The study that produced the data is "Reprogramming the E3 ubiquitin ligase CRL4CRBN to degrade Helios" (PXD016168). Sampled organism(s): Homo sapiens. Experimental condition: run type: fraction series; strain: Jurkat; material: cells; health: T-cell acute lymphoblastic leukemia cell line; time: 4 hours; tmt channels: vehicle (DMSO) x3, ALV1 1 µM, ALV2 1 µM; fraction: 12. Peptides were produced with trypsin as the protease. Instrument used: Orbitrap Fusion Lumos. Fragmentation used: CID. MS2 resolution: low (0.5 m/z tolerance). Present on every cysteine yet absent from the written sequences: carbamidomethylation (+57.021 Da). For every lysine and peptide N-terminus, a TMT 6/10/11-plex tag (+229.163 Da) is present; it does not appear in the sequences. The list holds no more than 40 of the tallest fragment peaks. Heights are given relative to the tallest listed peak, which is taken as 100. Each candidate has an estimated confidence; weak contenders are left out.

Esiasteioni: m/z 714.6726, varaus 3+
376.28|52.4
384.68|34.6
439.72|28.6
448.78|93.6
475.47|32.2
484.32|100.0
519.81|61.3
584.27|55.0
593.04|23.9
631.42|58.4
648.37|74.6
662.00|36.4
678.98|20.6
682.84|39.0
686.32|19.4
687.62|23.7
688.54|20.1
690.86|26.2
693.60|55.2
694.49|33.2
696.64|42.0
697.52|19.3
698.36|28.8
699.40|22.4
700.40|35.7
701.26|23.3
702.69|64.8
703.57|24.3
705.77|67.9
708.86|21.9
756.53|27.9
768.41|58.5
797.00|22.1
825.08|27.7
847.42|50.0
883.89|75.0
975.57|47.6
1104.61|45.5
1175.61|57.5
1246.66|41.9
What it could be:
1. QSADHQAAEQFCAFFR: secure
Mods: only the fixed ones | Chemical formula: C91[13C]4H137N26[15N]O28S | Precursor error: +0.4 ppm | Explained intensity: 52% | Cleavages seen: 8 of 15 | Protein: Jerky protein homolog (JRK, O75564) | Taxon: Homo sapiens | Order not shown by the fragments: Q1-D4, C12-R16
Annotation: y5 at 700.40, y6 at 847.42, y7 at 975.57, y8 at 1104.61, y9 at 1175.61, y10 at 1246.66, y12^2 at 756.53, b4 at 631.42, b5 at 768.41, b5^2 at 384.68, b6^2 at 448.78, b7^2 at 484.32, b8^2 at 519.81, b9^2 at 584.27, b10^2 at 648.37, y11-H2O^2 at 678.98, prec-H2O^3 at 708.86